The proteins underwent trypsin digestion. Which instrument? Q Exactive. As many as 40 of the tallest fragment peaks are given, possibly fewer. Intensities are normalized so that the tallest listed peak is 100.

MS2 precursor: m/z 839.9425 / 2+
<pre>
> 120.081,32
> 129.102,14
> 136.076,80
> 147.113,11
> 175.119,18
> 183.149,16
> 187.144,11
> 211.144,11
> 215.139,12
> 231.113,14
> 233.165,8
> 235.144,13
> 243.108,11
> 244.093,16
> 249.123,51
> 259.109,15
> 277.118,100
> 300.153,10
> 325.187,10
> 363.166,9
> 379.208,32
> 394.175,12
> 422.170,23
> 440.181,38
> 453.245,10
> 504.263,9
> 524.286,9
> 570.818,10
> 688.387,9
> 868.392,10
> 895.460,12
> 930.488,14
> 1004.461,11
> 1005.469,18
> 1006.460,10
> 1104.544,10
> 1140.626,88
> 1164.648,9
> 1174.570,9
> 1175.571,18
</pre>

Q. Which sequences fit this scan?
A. EFYVPLNQALEEVK 90%

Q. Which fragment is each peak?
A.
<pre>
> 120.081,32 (F immonium)
> 129.102,14 (y1-H2O)
> 136.076,80 (Y immonium)
> 147.113,11 (y1)
> 175.119,18 (none)
> 183.149,16 (int. PL-CO)
> 187.144,11 (none)
> 211.144,11 (int. PL)
> 215.139,12 (none)
> 231.113,14 (none)
> 233.165,8 (none)
> 235.144,13 (none)
> 243.108,11 (int. NQ)
> 244.093,16 (none)
> 249.123,51 (a2)
> 259.109,15 (b2-H2O)
> 277.118,100 (b2)
> 300.153,10 (none)
> 325.187,10 (int. PLN)
> 363.166,9 (none)
> 379.208,32 (none)
> 394.175,12 (none)
> 422.170,23 (b3-H2O)
> 440.181,38 (b3)
> 453.245,10 (int. PLNQ)
> 504.263,9 (y4)
> 524.286,9 (int. PLNQA)
> 570.818,10 (y10 2+)
> 688.387,9 (y6)
> 868.392,10 (none)
> 895.460,12 (none)
> 930.488,14 (y8)
> 1004.461,11 (none)
> 1005.469,18 (none)
> 1006.460,10 (none)
> 1104.544,10 (none)
> 1140.626,88 (y10)
> 1164.648,9 (none)
> 1174.570,9 (none)
> 1175.571,18 (none)
</pre>

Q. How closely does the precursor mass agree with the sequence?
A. theoretical_mz=839.9380; error=+5.4 ppm.

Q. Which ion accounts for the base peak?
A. m/z 277.118: b2, the first 2 residues (EF), charge 1+.

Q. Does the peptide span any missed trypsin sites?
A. It has none.

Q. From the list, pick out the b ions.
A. b2 and b3.